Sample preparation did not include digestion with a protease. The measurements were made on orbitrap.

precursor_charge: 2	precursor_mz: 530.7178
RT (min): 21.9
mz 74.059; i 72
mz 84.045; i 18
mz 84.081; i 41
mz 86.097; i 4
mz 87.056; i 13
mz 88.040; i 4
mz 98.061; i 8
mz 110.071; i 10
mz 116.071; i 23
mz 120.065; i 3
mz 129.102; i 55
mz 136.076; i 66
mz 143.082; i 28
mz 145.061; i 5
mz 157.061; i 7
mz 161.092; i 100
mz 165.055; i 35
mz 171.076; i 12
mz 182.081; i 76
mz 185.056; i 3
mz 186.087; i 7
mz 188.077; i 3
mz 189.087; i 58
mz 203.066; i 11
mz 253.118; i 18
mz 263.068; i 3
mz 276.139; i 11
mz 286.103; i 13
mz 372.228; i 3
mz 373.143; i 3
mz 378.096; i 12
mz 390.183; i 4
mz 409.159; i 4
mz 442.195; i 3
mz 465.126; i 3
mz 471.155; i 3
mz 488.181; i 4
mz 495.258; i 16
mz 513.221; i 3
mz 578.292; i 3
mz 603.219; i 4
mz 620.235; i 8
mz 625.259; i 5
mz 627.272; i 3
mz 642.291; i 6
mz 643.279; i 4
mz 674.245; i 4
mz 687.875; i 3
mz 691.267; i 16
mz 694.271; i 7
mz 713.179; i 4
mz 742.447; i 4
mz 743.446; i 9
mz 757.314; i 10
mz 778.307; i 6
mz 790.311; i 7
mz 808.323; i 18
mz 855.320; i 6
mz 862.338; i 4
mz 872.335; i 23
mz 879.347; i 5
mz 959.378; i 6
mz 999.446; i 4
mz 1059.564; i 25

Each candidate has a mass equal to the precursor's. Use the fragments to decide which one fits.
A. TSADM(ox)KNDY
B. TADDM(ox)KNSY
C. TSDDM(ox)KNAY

Choose C, TSDDM(ox)KNAY. Matches (b and y ions) = 5 for A, 3 for B and 11 for C.

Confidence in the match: 0.99
Annotation: 182.081 [y1 +Y], 253.118 [y2 +A], 495.258 [y4 +KN], 642.291 [y5 +M(ox)], 757.314 [y6 +D], 872.335 [y7 +D], 959.378 [y8 +S], 189.087 [b2 +TS], 694.271 [b6], 808.323 [b7 +N], 879.347 [b8 +A], 578.292 [y5-CH4SO], 625.259 [y5-NH3], 855.320 [y7-NH3], 171.076 [b2-H2O], 286.103 [b3-H2O], 790.311 [b7-H2O], 74.059 [a1], 161.092 [a2], 185.056 [int. SD-H2O], 186.087 [int. NA], 203.066 [int. SD], 263.068 [int. DM(ox)], 276.139 [int. M(ox)K], 378.096 [int. DDM(ox)], 390.183 [int. M(ox)KN], 465.126 [int. SDDM(ox)], 84.081 [immonium K-NH3], 87.056 [immonium N], 88.040 [immonium D], 136.076 [immonium Y]